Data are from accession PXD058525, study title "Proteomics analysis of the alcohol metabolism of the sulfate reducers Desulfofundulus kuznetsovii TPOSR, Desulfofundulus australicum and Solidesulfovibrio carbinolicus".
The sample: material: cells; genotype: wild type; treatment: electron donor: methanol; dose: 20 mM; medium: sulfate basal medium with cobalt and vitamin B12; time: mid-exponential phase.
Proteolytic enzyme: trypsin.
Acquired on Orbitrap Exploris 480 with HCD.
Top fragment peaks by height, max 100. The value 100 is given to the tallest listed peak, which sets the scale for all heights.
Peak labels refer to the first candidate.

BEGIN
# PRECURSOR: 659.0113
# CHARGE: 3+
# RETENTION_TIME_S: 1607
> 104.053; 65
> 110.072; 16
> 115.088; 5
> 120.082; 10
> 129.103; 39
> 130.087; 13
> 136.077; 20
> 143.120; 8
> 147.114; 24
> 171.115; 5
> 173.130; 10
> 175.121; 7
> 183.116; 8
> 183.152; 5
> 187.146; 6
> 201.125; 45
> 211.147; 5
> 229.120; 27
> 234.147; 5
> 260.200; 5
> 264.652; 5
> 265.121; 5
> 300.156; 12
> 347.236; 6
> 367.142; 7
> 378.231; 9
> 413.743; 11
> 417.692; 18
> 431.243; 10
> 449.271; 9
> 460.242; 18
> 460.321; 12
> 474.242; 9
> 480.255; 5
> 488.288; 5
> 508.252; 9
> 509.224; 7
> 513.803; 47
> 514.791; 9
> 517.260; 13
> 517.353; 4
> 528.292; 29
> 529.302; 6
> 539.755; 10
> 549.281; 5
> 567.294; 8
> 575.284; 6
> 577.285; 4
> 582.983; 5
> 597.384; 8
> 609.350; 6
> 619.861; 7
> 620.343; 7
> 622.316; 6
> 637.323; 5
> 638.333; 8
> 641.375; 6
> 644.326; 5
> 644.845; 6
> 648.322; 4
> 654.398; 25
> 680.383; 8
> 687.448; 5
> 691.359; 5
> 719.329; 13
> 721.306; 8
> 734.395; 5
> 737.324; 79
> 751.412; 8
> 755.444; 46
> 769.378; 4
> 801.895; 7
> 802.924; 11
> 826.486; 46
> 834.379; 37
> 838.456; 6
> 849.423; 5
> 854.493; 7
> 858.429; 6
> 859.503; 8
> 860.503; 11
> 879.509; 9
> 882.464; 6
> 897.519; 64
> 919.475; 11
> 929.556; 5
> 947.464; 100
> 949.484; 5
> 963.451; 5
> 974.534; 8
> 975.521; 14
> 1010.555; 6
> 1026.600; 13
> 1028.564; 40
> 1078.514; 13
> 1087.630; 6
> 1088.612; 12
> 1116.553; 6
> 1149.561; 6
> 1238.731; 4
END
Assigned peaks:
104.05 → imm M
110.07 → imm H
129.10 → y1-H2O
130.09 → y1-NH3
147.11 → y1
183.15 → internal PL-CO
187.15 → y3++
201.13 → a2
211.15 → internal PL
229.12 → b2
260.20 → y2
300.16 → b3
378.23 → y7++
413.74 → y8++
417.69 → b9++
449.27 → y9++
460.32 → y4
474.24 → b10++
508.25 → b5
514.79 → y10++
539.76 → b11++
575.28 → b12++
597.38 → y5
619.86 → y12++
654.40 → y6
719.33 → b8-H2O
734.40 → y15++
737.32 → b8
755.44 → y7
802.92 → y16++
826.49 → y8
834.38 → b9
838.46 → y17++
849.42 → b18-H2O++
858.43 → b18++
879.51 → y9-H2O
897.52 → y9
919.48 → a10
947.46 → b10
1010.56 → y10-H2O
1028.56 → y10
1078.51 → b11
1149.56 → b12
Peptide matches:
* DIAAHGGDPLMAATGHSLIK [99%]
Modifications: none
Chemical formula: C85H139N25O27S
Error: +6.5 ppm
Explained intensity: 66%
Bonds covered: 16 of 19
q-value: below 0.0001
Source protein: Phosphomannomutase (C3Y92_12555, A0A4P6HLJ6)
Location: 288-307
Residues whose order the peaks leave open: D1-I2, G6-D8